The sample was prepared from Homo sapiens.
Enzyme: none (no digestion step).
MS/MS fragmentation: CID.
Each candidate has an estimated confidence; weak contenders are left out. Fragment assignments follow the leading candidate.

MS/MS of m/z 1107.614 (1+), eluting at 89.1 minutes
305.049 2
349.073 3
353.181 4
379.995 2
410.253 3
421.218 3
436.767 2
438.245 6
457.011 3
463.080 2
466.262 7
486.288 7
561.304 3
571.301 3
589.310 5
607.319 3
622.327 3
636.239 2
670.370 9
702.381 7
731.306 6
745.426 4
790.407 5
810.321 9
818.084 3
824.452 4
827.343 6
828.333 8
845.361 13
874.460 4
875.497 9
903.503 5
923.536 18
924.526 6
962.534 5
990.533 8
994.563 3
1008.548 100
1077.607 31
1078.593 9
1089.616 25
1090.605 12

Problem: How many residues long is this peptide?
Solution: The peptide has 11 residues.

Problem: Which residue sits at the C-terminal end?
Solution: That is valine (V).

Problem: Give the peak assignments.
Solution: 353.181 [internal PSPA]; 438.245 [b4]; 466.262 [internal PSPAI]; 486.288 [y5]; 622.327 [b6]; 670.370 [y7]; 790.407 [b8]; 903.503 [b9]; 923.536 [y9]; 962.534 [a10]; 990.533 [b10]; 994.563 [y10]; 1089.616 [parent-H2O]; 1090.605 [parent-NH3]

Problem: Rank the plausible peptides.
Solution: [Acetyl]-AAPRPSPAISV (prob. 0.99)

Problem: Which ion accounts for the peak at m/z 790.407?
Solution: Peak m/z 790.407 -> b8: the first 8 residues (AAPRPSPA), charge 1+.

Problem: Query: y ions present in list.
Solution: y5, y7, y9 and y10.